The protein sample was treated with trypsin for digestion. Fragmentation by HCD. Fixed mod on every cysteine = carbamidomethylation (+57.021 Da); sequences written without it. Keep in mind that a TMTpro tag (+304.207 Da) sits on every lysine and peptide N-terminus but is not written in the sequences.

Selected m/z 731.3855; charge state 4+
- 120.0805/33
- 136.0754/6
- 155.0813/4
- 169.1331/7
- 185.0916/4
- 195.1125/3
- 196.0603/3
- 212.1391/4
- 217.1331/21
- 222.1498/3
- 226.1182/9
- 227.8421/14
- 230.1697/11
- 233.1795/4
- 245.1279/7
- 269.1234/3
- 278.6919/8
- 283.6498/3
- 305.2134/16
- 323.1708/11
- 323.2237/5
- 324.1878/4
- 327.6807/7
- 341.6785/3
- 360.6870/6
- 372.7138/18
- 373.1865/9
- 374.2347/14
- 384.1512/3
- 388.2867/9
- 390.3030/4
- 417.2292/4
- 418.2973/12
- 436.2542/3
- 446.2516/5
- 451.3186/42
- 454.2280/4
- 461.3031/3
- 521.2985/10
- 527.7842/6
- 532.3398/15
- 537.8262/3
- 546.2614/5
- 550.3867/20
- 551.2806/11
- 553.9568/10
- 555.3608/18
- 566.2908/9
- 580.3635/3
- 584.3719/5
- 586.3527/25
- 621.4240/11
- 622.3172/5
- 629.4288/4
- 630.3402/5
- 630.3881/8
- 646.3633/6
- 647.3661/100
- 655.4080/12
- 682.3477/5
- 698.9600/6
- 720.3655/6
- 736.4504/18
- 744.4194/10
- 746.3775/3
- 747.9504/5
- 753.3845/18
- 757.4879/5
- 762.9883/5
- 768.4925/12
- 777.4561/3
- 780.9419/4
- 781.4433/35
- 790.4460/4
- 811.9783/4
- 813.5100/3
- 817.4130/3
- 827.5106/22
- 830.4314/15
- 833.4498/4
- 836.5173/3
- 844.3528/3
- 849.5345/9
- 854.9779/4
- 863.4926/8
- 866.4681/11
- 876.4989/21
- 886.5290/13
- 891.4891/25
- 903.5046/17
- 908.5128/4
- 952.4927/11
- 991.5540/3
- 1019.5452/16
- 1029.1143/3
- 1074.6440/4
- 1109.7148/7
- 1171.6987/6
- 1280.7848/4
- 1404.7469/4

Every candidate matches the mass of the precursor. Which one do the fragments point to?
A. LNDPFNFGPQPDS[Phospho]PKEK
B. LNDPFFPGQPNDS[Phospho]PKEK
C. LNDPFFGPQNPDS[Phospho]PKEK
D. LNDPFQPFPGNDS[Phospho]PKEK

(D)

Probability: 0.99
Fragment assignments: immonium F 120.0805 | PG internal 155.0813 | PF-CO internal 217.1331 | QP internal 226.1182 | PF internal 245.1279 | PGN internal 269.1234 | intact tag 305.2134 | PFQ internal 373.1865 | PGND internal 384.1512 | a1 390.3030 | b1 418.2973 | y1 451.3186 | b2 532.3398 | y9^3+ 553.9568 | y4^2+ 555.3608 | y2 580.3635 | b3-NH3 630.3402 | b3 647.3661 | b4 744.4194 | y9-H3PO4^2+ 781.4433 | y9^2+ 830.4314 | y10-H3PO4^2+ 854.9779 | a5 863.4926 | b5 891.4891 | y11-H3PO4^2+ 903.5046 | y11^2+ 952.4927 | a6 991.5540 | b6 1019.5452 | y4 1109.7148